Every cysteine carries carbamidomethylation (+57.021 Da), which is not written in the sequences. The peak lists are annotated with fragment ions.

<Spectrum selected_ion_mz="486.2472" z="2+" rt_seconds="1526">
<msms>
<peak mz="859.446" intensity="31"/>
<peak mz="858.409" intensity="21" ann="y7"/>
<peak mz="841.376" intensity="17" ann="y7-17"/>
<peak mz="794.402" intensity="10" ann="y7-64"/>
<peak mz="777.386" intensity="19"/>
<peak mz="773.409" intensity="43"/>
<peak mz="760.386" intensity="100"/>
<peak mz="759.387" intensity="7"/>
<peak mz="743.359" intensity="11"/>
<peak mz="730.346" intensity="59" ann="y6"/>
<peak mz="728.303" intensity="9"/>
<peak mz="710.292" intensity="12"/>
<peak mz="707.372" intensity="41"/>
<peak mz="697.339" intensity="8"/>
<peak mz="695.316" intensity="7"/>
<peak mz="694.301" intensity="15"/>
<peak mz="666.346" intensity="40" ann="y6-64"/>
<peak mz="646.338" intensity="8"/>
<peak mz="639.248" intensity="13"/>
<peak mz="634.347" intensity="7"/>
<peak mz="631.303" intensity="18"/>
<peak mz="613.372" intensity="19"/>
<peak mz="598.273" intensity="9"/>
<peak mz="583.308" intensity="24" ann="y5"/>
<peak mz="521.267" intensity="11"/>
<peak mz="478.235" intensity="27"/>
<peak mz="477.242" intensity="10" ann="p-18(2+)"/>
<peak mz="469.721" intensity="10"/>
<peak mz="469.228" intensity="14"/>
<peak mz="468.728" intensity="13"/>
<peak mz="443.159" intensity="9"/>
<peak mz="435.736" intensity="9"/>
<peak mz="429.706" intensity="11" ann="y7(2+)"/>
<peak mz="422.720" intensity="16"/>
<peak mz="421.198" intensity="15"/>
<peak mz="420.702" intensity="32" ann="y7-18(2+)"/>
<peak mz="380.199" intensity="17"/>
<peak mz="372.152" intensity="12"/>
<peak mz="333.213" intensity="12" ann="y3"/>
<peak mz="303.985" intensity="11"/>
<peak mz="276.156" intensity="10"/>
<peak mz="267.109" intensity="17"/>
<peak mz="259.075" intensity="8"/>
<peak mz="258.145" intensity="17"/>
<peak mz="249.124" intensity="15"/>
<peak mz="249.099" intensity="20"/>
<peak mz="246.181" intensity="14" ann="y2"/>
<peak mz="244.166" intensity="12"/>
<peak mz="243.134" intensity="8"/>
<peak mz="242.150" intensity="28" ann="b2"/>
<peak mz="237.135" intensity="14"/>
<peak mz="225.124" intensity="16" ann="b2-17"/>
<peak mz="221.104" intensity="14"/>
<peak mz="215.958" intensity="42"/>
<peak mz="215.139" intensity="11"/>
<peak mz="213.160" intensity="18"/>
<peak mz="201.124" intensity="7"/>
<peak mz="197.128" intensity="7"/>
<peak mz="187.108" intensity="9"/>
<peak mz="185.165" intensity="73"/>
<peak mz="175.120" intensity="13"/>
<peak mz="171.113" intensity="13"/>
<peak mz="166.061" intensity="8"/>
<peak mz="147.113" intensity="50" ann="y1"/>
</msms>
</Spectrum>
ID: IQM[Oxidation]SYSVK
Estimated confidence: confident
Modified residues: oxidation on M3 | Share of listed intensity explained: 28% | Cleavages seen: 6 of 7 | Species: Bos taurus | Observed mass: 970.480 Da

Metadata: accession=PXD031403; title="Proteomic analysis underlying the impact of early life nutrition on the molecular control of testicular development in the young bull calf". Source species: Bos taurus. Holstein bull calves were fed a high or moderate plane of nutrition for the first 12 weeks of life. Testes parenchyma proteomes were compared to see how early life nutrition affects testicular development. Enzymatic digestion was performed using trypsin. Note that the data were acquired on Q Exactive with HCD fragmentation.